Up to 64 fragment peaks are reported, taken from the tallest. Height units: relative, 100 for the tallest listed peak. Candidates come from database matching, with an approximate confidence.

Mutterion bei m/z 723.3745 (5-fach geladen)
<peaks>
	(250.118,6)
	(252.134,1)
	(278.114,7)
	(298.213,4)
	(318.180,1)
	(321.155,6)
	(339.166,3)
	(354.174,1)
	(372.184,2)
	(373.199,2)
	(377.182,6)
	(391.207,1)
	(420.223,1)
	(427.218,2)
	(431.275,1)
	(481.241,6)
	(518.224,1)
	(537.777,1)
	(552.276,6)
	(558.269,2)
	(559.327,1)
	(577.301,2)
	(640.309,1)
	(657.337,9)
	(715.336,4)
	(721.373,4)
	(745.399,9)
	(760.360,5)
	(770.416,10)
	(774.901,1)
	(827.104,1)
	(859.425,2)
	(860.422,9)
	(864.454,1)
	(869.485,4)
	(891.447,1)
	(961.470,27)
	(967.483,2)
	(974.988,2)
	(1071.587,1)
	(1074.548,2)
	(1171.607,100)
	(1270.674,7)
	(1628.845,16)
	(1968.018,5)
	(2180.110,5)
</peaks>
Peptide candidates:
1) DKQWVIVNKPSGFEPPGSVNYVPITDGEQAKGR (prob. 90%)
Modified residues: none | Calculated mass: 3611.8372 Da | Precursor mass error: -0.3 ppm | Intensity explained: 90% | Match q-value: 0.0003 | Taxon: Nitrososphaera viennensis | Stretches of unproven order: D1-Q3, N8-E14, P15-N20, G27-E28, A30-R33
Identified fragments: 250.118 int NY-CO, 252.134 int PPG, 278.114 int NY, 321.155 y9+++, 339.166 int PPGS, 354.174 b3-H2O, 372.184 b3, 373.199 y7++, 377.182 int VNY, 391.207 y11+++, 427.218 int PITD, 431.275 y4, 481.241 y9++, 518.224 int PSGFE, 537.777 y10++, 552.276 int PPGSVN, 558.269 b4, 559.327 y5, 577.301 y11-H2O++, 640.309 b5-NH3, 657.337 b5, 745.399 y7, 770.416 b6, 860.422 y8, 869.485 b7, 961.470 y9, 974.988 b18-H2O++, 1074.548 y10, 1171.607 y11, 1270.674 y12, 1628.845 b14, 1968.018 y19-NH3, 2180.110 b20

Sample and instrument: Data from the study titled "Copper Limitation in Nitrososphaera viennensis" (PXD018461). The sample was prepared from Nitrososphaera viennensis EN76. Sample conditions: strain: EN76; material: cells; treatment: copper limitation (TETA chelator); time: 13 days; extract: TRIzol protein extract. Proteolytic enzyme: trypsin. The mass spectrometer used for acquisition was Q Exactive Plus. Where isotope peaks gave a fragment's charge, it was converted to its singly charged m/z.